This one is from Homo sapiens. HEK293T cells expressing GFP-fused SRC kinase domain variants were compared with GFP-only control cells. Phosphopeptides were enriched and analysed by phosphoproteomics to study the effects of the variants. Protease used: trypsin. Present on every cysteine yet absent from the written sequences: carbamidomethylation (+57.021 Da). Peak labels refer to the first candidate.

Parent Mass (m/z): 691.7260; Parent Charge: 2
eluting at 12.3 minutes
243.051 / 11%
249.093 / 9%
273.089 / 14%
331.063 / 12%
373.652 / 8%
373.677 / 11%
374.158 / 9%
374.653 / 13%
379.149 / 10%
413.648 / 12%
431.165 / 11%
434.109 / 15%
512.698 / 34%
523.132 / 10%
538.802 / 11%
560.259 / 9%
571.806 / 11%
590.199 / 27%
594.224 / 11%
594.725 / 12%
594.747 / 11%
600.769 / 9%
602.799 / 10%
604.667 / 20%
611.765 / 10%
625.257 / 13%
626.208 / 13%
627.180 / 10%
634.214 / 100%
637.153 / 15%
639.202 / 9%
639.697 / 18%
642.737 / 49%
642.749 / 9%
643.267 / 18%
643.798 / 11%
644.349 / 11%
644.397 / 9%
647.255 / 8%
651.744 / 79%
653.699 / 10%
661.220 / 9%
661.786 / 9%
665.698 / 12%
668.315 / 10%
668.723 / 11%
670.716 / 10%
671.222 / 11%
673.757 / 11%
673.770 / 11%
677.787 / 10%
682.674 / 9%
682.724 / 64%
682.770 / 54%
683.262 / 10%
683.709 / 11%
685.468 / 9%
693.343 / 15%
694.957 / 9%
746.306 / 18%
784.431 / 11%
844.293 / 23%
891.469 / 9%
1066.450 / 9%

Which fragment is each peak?
590.199 = y4; 746.306 = y5; 373.652 = y5²⁺; 431.165 = y6²⁺; 512.698 = y7²⁺; 634.214 = y8²⁺; 637.153 = b4; 604.667 = b8²⁺; 844.293 = y6-NH3; 331.063 = a2; 642.737 = parent-H3PO4²⁺; 682.724 = parent-H2O²⁺

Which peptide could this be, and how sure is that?
DY(ph)YDRGY(ph)DR
Assignment confidence: probable
Other contenders: DYY(ph)DRGY(ph)DR [outside chance]
Same sequence; the site is what is uncertain.

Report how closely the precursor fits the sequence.
Expected m/z 691.7261; deviation -0.2 ppm.

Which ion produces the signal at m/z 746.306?
The peak at m/z 746.306 belongs to y5, i.e. the last 5 residues (RGYDR), charge 1+.